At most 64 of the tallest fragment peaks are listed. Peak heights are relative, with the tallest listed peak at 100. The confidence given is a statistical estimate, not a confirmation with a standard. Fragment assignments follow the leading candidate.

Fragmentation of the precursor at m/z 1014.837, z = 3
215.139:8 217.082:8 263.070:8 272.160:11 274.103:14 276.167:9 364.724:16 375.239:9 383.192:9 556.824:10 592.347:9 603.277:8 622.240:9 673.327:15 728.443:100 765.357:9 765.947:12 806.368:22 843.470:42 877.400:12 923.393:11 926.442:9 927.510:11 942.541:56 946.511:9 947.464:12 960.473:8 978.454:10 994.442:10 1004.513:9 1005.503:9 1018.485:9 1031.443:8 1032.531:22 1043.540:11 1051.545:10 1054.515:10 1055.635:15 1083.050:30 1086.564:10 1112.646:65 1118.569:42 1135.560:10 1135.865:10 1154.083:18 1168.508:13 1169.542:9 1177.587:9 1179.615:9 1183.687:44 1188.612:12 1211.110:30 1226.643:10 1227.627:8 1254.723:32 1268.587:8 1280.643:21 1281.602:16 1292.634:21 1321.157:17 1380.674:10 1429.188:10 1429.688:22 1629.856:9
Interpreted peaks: -
Likeliest peptide: no reliable match
Precursor neutral mass: 3041.489 Da

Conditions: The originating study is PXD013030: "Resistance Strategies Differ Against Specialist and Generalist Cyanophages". The digestion used trypsin. Acquired on Q Exactive with HCD.